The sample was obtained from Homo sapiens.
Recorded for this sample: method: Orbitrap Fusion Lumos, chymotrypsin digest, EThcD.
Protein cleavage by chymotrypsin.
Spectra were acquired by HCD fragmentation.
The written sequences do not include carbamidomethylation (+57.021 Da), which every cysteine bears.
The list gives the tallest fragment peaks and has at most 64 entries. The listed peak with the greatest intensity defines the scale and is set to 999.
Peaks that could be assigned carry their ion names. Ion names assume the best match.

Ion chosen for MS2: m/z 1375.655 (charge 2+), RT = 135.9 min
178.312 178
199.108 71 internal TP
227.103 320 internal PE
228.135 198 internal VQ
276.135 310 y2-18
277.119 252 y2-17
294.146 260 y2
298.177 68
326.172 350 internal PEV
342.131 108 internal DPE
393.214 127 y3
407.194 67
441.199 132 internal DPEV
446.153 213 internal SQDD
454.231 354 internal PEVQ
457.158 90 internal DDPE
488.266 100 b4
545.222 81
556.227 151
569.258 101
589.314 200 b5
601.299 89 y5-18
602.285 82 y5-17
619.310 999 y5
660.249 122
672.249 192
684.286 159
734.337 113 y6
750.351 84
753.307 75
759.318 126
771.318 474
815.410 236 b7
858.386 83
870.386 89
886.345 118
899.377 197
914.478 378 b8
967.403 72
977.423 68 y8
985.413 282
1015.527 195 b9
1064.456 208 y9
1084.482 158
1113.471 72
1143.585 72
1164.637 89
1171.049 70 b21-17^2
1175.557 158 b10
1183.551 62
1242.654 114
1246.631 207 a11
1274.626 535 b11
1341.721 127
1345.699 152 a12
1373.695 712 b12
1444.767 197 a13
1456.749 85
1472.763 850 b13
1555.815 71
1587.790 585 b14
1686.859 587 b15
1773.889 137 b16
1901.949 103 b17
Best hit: MISRTPEVTCVVVDVSQDDPEVQF (prob. 99%)
Chemical formula: C117H188N30O42S2
Theoretical neutral mass: 2749.2939 Da
Intensity explained: 73%
Bond coverage: 17 of 23
Order not shown by the fragments: M1-R4, P6-E7, P20-E21, Q23-F24